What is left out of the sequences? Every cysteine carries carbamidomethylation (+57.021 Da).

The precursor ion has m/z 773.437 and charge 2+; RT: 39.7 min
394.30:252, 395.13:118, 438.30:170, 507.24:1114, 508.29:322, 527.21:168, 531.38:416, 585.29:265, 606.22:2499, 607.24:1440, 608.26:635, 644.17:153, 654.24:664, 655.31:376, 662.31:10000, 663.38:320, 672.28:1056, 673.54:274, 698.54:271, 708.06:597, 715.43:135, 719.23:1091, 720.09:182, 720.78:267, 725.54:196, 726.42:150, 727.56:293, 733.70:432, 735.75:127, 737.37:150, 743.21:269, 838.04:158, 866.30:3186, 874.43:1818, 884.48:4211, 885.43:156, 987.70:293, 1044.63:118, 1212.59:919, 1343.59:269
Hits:
1. FSVPAGIVIPSFQAL, good, 90%
Modified residues: none
Bonds covered: 5 of 14
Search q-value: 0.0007
Protein: Apolipoprotein B-100 (APOB, P04114)
Residues: 3869-3883
Neutral mass: 1544.859 Da
Identified fragments: 662.31 [y6], 874.43 [y8], 987.70 [y9], 1212.59 [y12], 672.28 [b7], 884.48 [b9], 1343.59 [b13], 654.24 [b7-H2O], 663.38 [y6 isotope], 885.43 [b9 isotope]

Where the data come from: Derived from Homo sapiens. Sample details: material: plasma; extract: pull-down eluate, SDS-PAGE gel band, trypsin and chymotrypsin in-gel digest; fraction: gel spot 60. The enzyme used for digestion was trypsin. The instrument in this experiment was LTQ Orbitrap; ions were fragmented by CID. Expect fragment mass errors of up to 0.5 m/z.